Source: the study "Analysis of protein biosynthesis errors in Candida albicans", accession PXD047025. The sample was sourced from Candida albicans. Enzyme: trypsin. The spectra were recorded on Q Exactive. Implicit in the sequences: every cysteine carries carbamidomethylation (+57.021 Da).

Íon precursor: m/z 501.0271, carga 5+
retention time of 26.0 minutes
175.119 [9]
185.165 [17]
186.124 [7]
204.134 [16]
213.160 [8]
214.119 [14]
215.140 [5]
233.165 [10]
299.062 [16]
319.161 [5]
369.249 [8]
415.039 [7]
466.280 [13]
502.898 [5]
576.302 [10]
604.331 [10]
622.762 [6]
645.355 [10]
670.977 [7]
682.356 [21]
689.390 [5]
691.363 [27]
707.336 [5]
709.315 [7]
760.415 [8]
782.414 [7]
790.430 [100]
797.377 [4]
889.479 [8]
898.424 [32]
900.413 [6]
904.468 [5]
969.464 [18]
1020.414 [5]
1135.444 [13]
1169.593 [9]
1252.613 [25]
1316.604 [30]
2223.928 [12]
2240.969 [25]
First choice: LFDDNNQRDYNHATDSEYKR
Reliability: fairly high, 90%
Elemental formula: C105H153N33O39
Precursor error: -0.5 ppm
Intensity explained: 29%
Backbone bonds with an ion: 9 of 19
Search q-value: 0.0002
Protein match: Smr domain-containing protein (CAALFM_C206920CA, Q59Z54)
Position in protein: 11-30
Stretches of unproven order: L1-F2, N5-H12, S16-E17, Y18-K19
What each peak is:
y(1) 175.119
a(2) 233.165
y(3) 466.280
y(16)+++ 670.977
y(5) 682.356
y(17)+++ 709.315
y(6) 797.377
y(7) 898.424
y(8) 969.464
y(18)-NH3 2223.928
y(18) 2240.969
Another precursor seems to contribute: AIM[Oxidation]MQQHVQVDGK, charge 3, m/z 500.91; its peaks: y(2) 204.134, y(3) 319.161, y(6) 645.355, y(7) 782.414, y(11) 1316.604